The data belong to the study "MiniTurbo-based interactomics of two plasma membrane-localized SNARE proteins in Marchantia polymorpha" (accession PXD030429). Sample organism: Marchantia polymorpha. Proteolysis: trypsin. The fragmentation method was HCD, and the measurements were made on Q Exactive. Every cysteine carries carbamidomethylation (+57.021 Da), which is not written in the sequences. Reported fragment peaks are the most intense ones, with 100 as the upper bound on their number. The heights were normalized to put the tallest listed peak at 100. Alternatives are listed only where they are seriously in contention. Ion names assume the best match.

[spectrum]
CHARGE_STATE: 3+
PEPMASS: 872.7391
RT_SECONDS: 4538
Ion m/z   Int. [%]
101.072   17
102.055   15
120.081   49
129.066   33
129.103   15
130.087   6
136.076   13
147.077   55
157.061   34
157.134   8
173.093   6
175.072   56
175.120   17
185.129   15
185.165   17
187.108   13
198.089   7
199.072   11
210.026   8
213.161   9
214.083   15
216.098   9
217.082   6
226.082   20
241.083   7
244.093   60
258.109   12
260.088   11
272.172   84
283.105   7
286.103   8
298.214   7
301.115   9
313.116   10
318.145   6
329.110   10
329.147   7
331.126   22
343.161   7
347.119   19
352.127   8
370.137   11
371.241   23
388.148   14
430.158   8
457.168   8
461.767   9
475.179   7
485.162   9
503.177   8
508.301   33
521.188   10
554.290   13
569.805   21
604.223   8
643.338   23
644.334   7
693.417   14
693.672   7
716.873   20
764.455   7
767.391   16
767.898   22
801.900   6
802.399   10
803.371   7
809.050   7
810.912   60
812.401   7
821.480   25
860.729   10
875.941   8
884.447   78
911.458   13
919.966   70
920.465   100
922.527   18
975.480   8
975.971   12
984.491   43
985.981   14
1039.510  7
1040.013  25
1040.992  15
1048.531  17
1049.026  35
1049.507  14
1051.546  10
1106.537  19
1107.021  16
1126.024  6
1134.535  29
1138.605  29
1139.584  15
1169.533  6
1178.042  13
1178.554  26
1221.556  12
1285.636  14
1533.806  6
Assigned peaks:
mz,ion
920.465,y17(2+) 13C
272.172,y2
884.447,y16(2+)
919.966,y17(2+)
810.912,y15(2+)
244.093,b3-18
175.072,b2
147.077,a2
120.081,imm F
984.491,y18(2+)
157.061,b2-18
129.066,internal-GA
508.301,y4
1134.535,y21(2+)
1138.605,y11
821.480,y8
1040.013,y19-17(2+)
371.241,y3
643.338,y12(2+)
331.126,b4-18
767.898,y14(2+) 13C
569.805,y11(2+)
716.873,y13(2+)
347.119,internal-SSGD
922.527,y9
101.072,imm Q
175.120,y1
767.391,y14(2+)
102.055,imm E
388.148,b5-18
693.417,y6
911.458,y17-17(2+)
975.971,y18-17(2+)
258.109,internal-QE
1221.556,b24(2+)
199.072,internal-SE-18
260.088,internal-SGD
802.399,y15-17(2+)
521.188,b6
461.767,y9(2+)
301.115,internal-GDQ
430.158,internal-GDQE
503.177,b6-18
875.941,y16-17(2+)
975.480,y18-18(2+)
1039.510,y19-18(2+)
764.455,y7
329.147,internal-QEA
801.900,y15-18(2+)
217.082,internal-SE
1169.533,y22-17(2+)
1126.024,y21-17(2+)
Best candidate: SSSSGDQEAFSTFFSETGAGKHVPR
How sure: secure
Also possible: none
Calculated monoisotopic mass: 2615.1888 Da | Mass error: +2.5 ppm | Intensity explained: 71% | Bonds covered: 19 of 24 | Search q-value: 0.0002 | Source protein: Tubulin alpha chain (AXG93_2953s1050, A0A176WM50) | Position in protein: 31-55 | Taxon: Marchantia polymorpha | Observed mass: 2615.195 Da | Stretches of unproven order: G5-D6, S15-E16, G20-K21